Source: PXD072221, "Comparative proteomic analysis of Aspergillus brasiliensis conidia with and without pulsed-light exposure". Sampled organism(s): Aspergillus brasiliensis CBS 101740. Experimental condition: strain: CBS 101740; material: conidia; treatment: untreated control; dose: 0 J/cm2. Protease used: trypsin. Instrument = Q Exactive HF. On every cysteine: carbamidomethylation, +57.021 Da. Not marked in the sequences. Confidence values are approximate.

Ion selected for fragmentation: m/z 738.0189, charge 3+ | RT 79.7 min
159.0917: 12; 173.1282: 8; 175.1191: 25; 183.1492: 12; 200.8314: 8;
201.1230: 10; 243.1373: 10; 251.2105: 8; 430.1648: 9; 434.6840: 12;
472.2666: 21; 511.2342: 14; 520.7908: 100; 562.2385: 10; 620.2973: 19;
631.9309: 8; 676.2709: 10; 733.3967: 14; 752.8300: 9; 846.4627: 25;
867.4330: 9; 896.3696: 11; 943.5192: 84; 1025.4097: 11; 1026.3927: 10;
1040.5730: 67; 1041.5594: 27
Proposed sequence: NPMSVM(ox)GYEFPPLLQTTDR
ID confidence: likely
Other contenders: NPM(ox)SVMGYEFPPLLQTTDR (long shot)
Protein match: Peptidase metallopeptidase domain-containing protein (ASPBRDRAFT_36076, A0A1L9UZ32) | Position in protein: 230-248 | Organism: Aspergillus brasiliensis
What each peak is (top candidate):
520.7908 → y9^2
943.5192 → y8
1040.5730 → y9
846.4627 → y7
175.1191 → y1
472.2666 → y8^2
620.2973 → y5
733.3967 → y6
511.2342 → b5-18
896.3696 → b8
1025.4097 → b9
676.2709 → b6
562.2385 → int(PMSVM(ox))